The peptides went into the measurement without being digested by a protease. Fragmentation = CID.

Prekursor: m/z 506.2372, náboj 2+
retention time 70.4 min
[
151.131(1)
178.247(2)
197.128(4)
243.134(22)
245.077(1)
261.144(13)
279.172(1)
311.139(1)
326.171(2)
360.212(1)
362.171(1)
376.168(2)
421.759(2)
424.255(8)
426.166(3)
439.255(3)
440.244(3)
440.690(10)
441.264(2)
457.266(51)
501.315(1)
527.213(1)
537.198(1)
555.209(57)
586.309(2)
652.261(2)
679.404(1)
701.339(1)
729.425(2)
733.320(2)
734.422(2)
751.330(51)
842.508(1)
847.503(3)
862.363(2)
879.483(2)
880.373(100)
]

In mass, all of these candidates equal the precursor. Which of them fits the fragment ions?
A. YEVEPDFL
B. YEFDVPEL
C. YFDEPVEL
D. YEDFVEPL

The peptide is YFDEPVEL (C). b and y ions with a match: 2 for A, 5 for B, 11 for C and 3 for D.

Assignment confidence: 99%
Labelled peaks: 261.144 = y2; 360.212 = y3; 457.266 = y4; 586.309 = y5; 701.339 = y6; 311.139 = b2; 426.166 = b3; 555.209 = b4; 652.261 = b5; 751.330 = b6; 880.373 = b7; 243.134 = y2-H2O; 439.255 = y4-H2O; 537.198 = b4-H2O; 733.320 = b6-H2O; 862.363 = b7-H2O; 527.213 = a4; 197.128 = internal PV; 245.077 = internal DE; 326.171 = internal EPV